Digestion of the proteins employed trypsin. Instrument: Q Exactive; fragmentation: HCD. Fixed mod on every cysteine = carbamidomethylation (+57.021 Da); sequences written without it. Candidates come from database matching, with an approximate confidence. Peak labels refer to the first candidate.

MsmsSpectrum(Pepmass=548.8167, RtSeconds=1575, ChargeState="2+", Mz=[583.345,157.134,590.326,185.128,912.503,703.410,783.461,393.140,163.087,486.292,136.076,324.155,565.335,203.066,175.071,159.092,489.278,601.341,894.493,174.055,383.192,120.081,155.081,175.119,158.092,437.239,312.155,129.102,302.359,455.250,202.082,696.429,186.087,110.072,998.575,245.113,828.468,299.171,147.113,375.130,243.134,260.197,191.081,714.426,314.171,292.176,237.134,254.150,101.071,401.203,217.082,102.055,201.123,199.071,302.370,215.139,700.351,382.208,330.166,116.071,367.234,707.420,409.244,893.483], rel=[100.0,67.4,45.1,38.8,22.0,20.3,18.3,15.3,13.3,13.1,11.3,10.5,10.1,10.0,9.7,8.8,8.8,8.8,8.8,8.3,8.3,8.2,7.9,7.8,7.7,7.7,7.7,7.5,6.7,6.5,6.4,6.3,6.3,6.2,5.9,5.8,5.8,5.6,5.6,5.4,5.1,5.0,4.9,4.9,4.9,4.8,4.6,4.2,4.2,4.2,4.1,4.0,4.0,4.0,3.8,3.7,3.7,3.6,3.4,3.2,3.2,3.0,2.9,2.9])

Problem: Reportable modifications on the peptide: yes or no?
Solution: None to report.

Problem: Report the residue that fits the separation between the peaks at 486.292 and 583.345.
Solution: Here the gap is 97.053, a match for proline (P) with its residue mass of 97.053.

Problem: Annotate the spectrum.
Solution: y1 +K = 147.113 | y2 +I = 260.197 | y4 +PE = 486.292 | y5 +P = 583.345 | y5^2 = 292.176 | y6 +L = 696.429 | y7 +S = 783.461 | y8 +E = 912.503 | b2 +AL = 185.128 | b3 +E = 314.171 | b4 +S = 401.203 | y1-18 = 129.102 | y5-18 = 565.335 | y8-18 = 894.493 | b4-18 = 383.192 | a2 = 157.134 | ES-18 internal = 199.071 | SL internal = 201.123 | LE-28 internal = 215.139 | ES internal = 217.082 | LE internal = 243.134 | LES-18 internal = 312.155 | PPE internal = 324.155 | LES internal = 330.166 | LPPE internal = 437.239 | Imm-E = 102.055

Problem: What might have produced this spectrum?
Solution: ALESLPPEIK
Confidence in the match: almost certain